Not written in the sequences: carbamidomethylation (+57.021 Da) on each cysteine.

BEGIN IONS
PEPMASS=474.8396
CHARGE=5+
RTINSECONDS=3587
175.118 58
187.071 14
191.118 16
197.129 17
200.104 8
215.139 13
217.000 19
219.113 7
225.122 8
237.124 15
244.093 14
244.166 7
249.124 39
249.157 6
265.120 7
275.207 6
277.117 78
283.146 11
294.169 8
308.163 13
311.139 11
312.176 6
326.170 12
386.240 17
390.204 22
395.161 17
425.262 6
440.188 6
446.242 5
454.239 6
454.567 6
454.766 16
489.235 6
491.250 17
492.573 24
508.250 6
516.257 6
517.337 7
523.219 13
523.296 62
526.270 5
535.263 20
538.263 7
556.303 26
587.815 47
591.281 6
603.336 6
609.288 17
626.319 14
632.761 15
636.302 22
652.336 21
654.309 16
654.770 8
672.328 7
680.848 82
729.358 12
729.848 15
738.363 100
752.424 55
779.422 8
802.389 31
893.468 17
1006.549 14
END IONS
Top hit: FELTYIGADGEEHRPVMIHR (99%)
PTMs: none; Elemental formula: C105H160N30O31S; Calculated mass: 2369.1586 Da; Matched intensity: 74%; Species: Streptococcus mutans; Precursor neutral mass: 2369.162 Da; Residues whose order the peaks leave open: F1-E2, P15-V16
Fragment matches: 175.118: y1, 187.071: AD internal, 197.129: PV internal, 215.139: LT internal, 237.124: TY-CO internal, 244.093: GAD internal, 249.124: a2, 265.120: TY internal, 277.117: b2, 294.169: y2-H2O, 312.176: y2, 390.204: b3, 425.262: y3, 454.239: y11^3, 454.766: y7^2, 491.250: b4, 492.573: y12^3, 516.257: y13^3, 523.296: y8^2, 535.263: y14^3, 556.303: y4, 587.815: y9^2, 626.319: a5, 636.302: b5-H2O, 652.336: y10^2, 654.309: b5, 672.328: y11-NH3^2, 680.848: y11^2, 729.358: y12-H2O^2, 729.848: y12-NH3^2, 738.363: y12^2, 752.424: y6, 802.389: y14^2

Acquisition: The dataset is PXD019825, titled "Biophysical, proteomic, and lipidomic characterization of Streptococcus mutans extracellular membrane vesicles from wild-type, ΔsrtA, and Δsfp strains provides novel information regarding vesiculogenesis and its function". The sample under study is from Streptococcus mutans serotype C. The sample: material: cytoplasmic membrane; medium: Terleckyj defined medium; genotype: sfp deletion. Proteolysis: trypsin. Measured on Q Exactive HF.